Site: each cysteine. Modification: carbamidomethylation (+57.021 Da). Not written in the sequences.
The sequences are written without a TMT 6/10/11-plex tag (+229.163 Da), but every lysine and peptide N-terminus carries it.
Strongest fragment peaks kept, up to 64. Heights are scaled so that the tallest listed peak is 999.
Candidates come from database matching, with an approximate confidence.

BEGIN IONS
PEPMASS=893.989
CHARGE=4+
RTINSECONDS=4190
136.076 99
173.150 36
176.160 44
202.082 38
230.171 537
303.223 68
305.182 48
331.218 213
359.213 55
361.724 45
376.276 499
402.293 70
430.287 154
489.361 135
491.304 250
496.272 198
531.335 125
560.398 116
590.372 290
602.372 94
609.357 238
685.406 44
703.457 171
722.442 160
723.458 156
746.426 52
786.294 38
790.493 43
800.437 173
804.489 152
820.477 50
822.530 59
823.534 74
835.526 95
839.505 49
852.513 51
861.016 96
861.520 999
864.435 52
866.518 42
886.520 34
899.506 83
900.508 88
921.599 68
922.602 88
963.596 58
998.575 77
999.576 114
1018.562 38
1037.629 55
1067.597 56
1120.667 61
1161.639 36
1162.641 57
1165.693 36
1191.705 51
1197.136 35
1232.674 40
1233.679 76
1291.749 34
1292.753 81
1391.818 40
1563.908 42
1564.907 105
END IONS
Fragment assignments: 376.276 -> y1 | 491.304 -> y2 | 590.372 -> y3 | 703.457 -> y4 | 866.518 -> y5 | 1067.597 -> y7 | 359.213 -> b1 | 496.272 -> b2 | 609.357 -> b3 | 305.182 -> b3^2 | 722.442 -> b4 | 361.724 -> b4^2 | 835.526 -> b5 | 804.489 -> b9^2 | 1018.562 -> b13^2 | 1197.136 -> b17^2 | 1233.679 -> b8-17 | 331.218 -> a1 | 685.406 -> int(TKPE) | 136.076 -> immonium Y | 230.171 -> tag ion
Candidate sequences:
- EHIIIQWTKPESDGGNEISNYLVDK (99%)
PTMs: only the fixed ones; Molecular formula: C152[13C]12H257N36[15N]3O49; Monoisotopic mass: 3571.9131 Da; Share of listed intensity explained: 45%; Source protein: Titin (Ttn, A2ASS6); Observed mass: 3571.927 Da; Residues the ladder does not order: Q6-K9, P10-D13, G14-E17, S19-N20
Probable co-eluting peptide: TVTAM[Oxidation]DVVYALK (2+), giving 430.287 -> b2 | 489.361 -> y2 | 531.335 -> b3 | 560.398 -> y3 | 602.372 -> b4 | 723.458 -> y4 | 822.530 -> y5 | 864.435 -> b6 | 921.599 -> y6

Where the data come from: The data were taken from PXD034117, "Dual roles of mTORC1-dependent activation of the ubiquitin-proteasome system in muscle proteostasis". The sample analysed here came from Mus musculus. Cleavage enzyme: trypsin. The instrument used was Q Exactive HF.